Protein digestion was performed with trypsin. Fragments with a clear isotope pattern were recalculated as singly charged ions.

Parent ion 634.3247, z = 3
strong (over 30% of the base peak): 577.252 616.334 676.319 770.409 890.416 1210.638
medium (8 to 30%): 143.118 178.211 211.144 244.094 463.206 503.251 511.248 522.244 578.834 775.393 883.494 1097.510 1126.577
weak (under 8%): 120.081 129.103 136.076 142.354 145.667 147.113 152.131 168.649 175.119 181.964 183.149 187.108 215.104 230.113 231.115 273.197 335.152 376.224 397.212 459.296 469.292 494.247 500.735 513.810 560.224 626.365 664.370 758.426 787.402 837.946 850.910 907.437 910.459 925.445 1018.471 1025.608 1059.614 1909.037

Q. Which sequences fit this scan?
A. LPIYEPGLQDVVNQC(cam)R
Probability correct: 0.99

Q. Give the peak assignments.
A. [(136.076, "imm. Y"), (175.119, "y1"), (183.149, "a2"), (187.108, "int(DV-CO)"), (211.144, "b2"), (215.104, "int(DV)"), (244.094, "int(QD)"), (335.152, "y2"), (397.212, "int(EPGL)"), (463.206, "y3"), (500.735, "y8-H2O^2"), (503.251, "int(PIYE)"), (511.248, "int(PGLQD)"), (560.224, "y4-NH3"), (577.252, "y4"), (616.334, "b5"), (676.319, "y5"), (770.409, "b7"), (775.393, "y6"), (883.494, "b8"), (890.416, "y7"), (1018.471, "y8"), (1126.577, "b10")]

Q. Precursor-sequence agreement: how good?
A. Taking 634.3244 as the calculated m/z, the error equals +0.5 ppm.

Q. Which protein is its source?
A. UDP-glucose 6-dehydrogenase (LOC113507917, A0A7E5X0H5, Trichoplusia ni), residues 49 to 64.

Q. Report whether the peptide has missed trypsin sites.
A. Count: 0.

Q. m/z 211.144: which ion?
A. m/z 211.144 corresponds to b2, i.e. the first 2 residues (LP), charge 1+.